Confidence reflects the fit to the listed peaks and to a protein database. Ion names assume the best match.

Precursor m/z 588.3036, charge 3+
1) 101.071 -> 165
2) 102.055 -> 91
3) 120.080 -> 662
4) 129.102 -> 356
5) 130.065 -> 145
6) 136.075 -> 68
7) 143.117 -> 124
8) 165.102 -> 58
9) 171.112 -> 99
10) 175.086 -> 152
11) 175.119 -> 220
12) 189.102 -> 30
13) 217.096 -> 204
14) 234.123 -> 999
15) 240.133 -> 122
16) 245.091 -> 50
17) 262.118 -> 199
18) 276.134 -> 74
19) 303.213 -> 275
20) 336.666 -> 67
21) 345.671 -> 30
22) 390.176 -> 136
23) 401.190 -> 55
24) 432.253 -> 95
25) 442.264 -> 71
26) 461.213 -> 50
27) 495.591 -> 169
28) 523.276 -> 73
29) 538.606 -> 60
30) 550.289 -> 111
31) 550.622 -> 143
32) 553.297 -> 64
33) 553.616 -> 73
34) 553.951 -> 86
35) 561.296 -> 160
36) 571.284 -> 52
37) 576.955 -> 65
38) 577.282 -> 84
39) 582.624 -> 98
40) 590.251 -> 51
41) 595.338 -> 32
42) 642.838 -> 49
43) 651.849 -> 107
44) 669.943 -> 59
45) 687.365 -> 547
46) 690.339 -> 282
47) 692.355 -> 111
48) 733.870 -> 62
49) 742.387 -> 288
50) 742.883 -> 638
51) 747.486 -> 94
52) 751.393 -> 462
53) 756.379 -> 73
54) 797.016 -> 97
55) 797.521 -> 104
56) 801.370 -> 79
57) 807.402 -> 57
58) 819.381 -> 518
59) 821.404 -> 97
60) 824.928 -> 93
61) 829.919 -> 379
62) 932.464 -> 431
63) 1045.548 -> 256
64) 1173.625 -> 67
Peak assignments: 175.119 -> y1, 303.213 -> y2, 432.253 -> y3, 561.296 -> y4, 690.339 -> y5, 345.671 -> y5²⁺, 819.381 -> y6, 932.464 -> y7, 1045.548 -> y8, 523.276 -> y8²⁺, 651.849 -> y10²⁺, 687.365 -> y11²⁺, 751.393 -> y12²⁺, 824.928 -> y13²⁺, 550.289 -> y13³⁺, 262.118 -> b2, 390.176 -> b3, 461.213 -> b4, 590.251 -> b5, 336.666 -> y5-H2O²⁺, 801.370 -> y6-H2O, 401.190 -> y6-H2O²⁺, 642.838 -> y10-H2O²⁺, 742.387 -> y12-H2O²⁺, 742.883 -> y12-NH3²⁺, 245.091 -> b2-NH3, 234.123 -> a2, 582.624 -> parent-NH3³⁺, 276.134 -> int. FQ, 442.264 -> int. AEKL, 101.071 -> immonium Q, 102.055 -> immonium E, 120.080 -> immonium F, 550.622 -> y13³⁺ M+1
Ranked matches: {"NFQAEKLLEEEEKR": "99%"}
Molecular formula: C76H123N21O27
Monoisotopic mass: 1761.8897 Da
Precursor error: -0.4 ppm
Bonds covered: 13 of 13
Protein's organism: Homo sapiens
Measured neutral mass: 1761.889 Da
Residues whose order the peaks leave open: none

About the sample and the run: Sample organism: Homo sapiens. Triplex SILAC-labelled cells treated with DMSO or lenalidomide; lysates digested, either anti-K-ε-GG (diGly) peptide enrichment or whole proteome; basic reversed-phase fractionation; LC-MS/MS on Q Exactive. Sample conditions: extract: whole proteome; method: triplex SILAC (light/medium/heavy), basic reversed-phase fractionation, Q Exactive; silac mix: light lenalidomide 1 uM, medium lenalidomide 10 uM, heavy DMSO; fraction: 15. Digest: trypsin. Fragmentation = HCD.